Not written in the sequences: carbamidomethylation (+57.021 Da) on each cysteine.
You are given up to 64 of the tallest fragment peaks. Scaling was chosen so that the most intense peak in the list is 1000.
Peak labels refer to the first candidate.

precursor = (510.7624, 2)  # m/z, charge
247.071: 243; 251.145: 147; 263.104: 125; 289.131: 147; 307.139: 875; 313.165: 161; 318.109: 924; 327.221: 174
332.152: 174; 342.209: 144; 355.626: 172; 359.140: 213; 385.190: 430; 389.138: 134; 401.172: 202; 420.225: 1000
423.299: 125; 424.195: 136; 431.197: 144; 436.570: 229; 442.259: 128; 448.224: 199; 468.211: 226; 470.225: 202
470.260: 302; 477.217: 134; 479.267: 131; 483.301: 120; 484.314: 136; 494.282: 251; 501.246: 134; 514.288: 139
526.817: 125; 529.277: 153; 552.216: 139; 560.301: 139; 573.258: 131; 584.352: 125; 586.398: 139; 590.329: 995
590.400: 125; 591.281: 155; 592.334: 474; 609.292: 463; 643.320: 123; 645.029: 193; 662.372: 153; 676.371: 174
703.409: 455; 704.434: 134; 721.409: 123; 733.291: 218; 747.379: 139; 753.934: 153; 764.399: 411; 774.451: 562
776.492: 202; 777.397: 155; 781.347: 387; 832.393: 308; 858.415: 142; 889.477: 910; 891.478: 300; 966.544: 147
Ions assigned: y3 (420.225), y5 (590.329), b3 (318.109), y8 (889.477), y2 (307.139), y7 (774.451), y6 (703.409), b2 (247.071), y2-H2O (289.131), b4 (431.197)
Peptide call: MDALAVICK [near certain]
Mods: only the fixed ones | Theoretical neutral mass: 1019.5144 Da | Matched intensity: 38% | Bonds covered: 6 of 8 | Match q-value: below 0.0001 | Protein match: DUF2336 domain-containing protein (CCNA_02720, A0A0H3CBC6) | Species: Caulobacter vibrioides | Observed mass: 1019.510 Da | Cleavage: one end was not made by the enzyme | Residues the ladder does not order: A5-V6, C8-K9

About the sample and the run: Organism(s): Caulobacter vibrioides NA1000. Sample conditions: strain: NA1000; medium: PYE. Proteins were digested with trypsin. Tandem mass spectra were obtained on timsTOF Pro.